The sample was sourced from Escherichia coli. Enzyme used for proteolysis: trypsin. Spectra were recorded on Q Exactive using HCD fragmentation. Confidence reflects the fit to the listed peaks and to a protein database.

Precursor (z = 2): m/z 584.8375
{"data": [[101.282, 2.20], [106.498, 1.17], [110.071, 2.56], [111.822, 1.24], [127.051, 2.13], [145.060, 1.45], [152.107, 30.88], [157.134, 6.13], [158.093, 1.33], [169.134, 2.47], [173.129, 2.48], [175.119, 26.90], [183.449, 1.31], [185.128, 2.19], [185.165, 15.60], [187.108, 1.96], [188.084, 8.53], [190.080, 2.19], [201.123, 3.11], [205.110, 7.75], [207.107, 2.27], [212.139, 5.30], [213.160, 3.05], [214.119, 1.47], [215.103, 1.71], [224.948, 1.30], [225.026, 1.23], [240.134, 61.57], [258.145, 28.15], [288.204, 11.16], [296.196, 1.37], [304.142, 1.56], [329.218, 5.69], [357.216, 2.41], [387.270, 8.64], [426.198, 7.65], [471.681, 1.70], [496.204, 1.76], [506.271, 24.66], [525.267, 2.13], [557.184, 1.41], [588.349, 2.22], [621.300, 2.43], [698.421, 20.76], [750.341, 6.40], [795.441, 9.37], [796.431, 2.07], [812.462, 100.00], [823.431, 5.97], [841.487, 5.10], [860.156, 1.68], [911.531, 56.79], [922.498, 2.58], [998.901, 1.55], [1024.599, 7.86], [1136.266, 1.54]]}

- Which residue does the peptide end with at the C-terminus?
  Arginine, R.

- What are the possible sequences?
  GSLVNDK[Crotonyl]VLR (confidence 99%)

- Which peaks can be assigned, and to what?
  127.05 b2-18
145.06 b2
158.09 y1-17
173.13 SL-28 internal
175.12 y1
185.17 LV-28 internal
201.12 SL internal
213.16 LV internal
214.12 VN internal
240.13 b3-18
258.15 b3
288.20 y2
296.20 K[Crotonyl]V internal
329.22 a4
357.22 b4
387.27 y3
426.20 NDK[Crotonyl] internal
525.27 VNDK[Crotonyl] internal
698.42 y5
795.44 y6-17
812.46 y6
911.53 y7

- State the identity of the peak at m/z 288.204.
  Peak m/z 288.204 -> y2: the last 2 residues (LR), charge 1+.